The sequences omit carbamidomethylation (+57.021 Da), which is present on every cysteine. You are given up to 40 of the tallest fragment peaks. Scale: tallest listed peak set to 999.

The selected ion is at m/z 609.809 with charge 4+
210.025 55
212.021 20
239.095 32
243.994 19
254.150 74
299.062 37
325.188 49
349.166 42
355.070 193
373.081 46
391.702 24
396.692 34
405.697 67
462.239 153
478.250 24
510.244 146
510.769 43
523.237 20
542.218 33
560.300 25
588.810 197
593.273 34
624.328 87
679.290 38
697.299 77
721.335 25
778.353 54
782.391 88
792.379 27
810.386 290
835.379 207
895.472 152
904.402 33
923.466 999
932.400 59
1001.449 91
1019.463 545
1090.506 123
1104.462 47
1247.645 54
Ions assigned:
ion	m/z
int PVG	254.150
int PVGA	325.188
b8-H2O^2	396.692
b8^2	405.697
b9^2	462.239
y4	478.250
b10^2	510.769
b5	523.237
b11^2	560.300
b12^2	588.810
y5	593.273
b13^2	624.328
b7-H2O	679.290
b7	697.299
y7	721.335
y8	778.353
a8	782.391
b8-H2O	792.379
b8	810.386
y9	835.379
a9	895.472
y10-H2O	904.402
b9	923.466
y11-H2O	1001.449
y11	1019.463
y12	1090.506
b13	1247.645
Ranking:
1. RGHGDSSLLPVGAVAPSGGGADETTK (99%)
PTMs: none; Formula: C101H166N32O38; Monoisotopic mass: 2435.2041 Da; Matched intensity: 83%; Backbone bonds with an ion: 15 of 25; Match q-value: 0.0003; Stretches of unproven order: R1-D5, P16-S17, G20-A21, E23-K26

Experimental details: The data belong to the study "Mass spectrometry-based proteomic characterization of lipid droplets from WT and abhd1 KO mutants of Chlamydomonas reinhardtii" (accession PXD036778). Species: Chlamydomonas reinhardtii. Conditions of this sample: material: isolated lipid droplets; treatment: nitrogen starvation; genotype: abhd1-2 knockout. Proteolysis was carried out with trypsin. Mass spectrometer used: Q Exactive HF.